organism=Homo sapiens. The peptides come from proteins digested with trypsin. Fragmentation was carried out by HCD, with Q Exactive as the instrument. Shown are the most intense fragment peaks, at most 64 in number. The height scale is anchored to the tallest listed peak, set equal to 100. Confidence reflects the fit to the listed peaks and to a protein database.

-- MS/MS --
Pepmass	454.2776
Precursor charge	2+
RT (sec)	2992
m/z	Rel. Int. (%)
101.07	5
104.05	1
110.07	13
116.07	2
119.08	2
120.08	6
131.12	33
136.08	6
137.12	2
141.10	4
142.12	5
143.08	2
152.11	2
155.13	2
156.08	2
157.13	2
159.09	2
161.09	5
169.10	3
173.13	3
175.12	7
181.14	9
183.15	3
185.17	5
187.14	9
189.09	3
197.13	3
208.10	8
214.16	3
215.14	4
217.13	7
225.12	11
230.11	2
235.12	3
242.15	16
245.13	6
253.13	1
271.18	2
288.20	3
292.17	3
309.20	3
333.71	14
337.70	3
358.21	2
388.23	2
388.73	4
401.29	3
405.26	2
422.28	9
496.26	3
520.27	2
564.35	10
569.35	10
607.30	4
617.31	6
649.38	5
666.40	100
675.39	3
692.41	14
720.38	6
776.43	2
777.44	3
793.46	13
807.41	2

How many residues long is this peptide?
7 residues in total.

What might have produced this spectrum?
LQPFLQR[Label:13C(6)] [very high, 99%]

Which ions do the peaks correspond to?
y1: 181.14
y2: 309.20
y3: 422.28
y4: 569.35
y5: 666.40
y5^2: 333.71
b2: 242.15
y2-NH3: 292.17
y3-NH3: 405.26
y5-NH3: 649.38
y6-NH3: 777.44
b2-NH3: 225.12
a2: 214.16
int. PF-CO: 217.13
int. PF: 245.13
int. PFL: 358.21
Q immonium: 101.07
F immonium: 120.08

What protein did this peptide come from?
Large proline-rich protein BAG6 (BAG6, P46379), residues 290 to 296.